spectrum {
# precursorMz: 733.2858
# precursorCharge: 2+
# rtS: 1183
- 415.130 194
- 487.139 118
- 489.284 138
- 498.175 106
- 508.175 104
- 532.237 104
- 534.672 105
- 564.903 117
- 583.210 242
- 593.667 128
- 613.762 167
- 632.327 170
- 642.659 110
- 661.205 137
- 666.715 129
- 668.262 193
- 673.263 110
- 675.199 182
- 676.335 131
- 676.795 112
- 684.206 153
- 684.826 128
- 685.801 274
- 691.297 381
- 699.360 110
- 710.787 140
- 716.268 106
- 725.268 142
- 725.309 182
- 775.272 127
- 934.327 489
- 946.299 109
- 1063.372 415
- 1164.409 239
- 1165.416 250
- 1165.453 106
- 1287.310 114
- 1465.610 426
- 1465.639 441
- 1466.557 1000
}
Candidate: MGITEY(+79.97)NNQC(+57.02)R (prob. 0.90)
Modified residues: phosphorylation on Y6 and carbamidomethylation on C10
Calculated monoisotopic mass: 1464.5527 Da
Intensity explained: 25%
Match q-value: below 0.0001
Protein: Isoleucine--tRNA ligase, cytoplasmic (IARS1, P41252)
Location: 111-121
Measured neutral mass: 1464.557 Da
Stretches of unproven order: M1-I3, N7-R11
Peaks accounted for:
mz,ion
532.237,b5
691.297,y5
775.272,b6
934.327,y6
1063.372,y7
1164.409,y8
1165.416,y8 isotope

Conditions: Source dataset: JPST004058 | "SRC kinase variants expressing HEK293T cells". This sample is of Homo sapiens origin. The digesting enzyme was trypsin.